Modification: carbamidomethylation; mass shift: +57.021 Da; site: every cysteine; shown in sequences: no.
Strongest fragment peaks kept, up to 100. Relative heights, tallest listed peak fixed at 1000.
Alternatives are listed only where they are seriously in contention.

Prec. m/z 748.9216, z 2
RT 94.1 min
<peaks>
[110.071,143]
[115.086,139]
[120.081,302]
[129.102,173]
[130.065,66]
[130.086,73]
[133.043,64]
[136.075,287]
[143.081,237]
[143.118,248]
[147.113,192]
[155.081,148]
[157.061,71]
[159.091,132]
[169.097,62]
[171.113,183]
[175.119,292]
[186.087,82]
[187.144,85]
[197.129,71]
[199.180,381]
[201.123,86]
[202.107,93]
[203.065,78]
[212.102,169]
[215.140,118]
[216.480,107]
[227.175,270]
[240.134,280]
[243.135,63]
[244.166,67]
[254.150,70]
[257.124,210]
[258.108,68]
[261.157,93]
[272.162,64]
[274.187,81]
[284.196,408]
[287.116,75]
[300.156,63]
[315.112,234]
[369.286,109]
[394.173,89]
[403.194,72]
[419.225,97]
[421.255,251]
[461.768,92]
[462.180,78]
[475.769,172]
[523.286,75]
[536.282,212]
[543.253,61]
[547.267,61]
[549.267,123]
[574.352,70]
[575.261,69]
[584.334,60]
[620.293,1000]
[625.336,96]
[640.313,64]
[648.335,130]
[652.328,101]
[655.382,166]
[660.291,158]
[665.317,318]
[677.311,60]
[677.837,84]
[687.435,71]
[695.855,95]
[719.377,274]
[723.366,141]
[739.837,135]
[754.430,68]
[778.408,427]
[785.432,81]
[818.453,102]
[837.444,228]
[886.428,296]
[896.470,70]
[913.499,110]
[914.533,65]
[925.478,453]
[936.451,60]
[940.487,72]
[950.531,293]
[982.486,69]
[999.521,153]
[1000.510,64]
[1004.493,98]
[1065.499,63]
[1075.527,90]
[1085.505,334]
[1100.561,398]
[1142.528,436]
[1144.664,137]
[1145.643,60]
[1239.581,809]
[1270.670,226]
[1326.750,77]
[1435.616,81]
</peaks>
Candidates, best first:
#1 LLGITLYAEQTFK: 0.99
Modified residues: none; Formula: C71H113N15O20; Calculated monoisotopic mass: 1495.8286 Da; Precursor error: +0.0 ppm; Explained intensity: 23%; Cleavages seen: 9 of 12; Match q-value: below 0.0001; Order not fixed by the main ion series: Q10-F12
Ions assigned:
- b3, 284.196
- y9, 1100.561
- a2, 199.180
- Imm-F, 120.081
- y7, 886.428
- Imm-Y, 136.075
- b2, 227.175
- y11, 1270.670
- y1, 147.113
- y1-H2O, 129.102
- y8, 999.521
- y6, 723.366
- y5, 652.328
- y4, 523.286
- y1-NH3, 130.086
- int. GIT-H2O, 254.150
- y8-NH3, 982.486
- int. GIT, 272.162

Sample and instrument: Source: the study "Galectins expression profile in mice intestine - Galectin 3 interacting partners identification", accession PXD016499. The material is from Mus musculus. Cleaved with trypsin. Acquired with HCD fragmentation.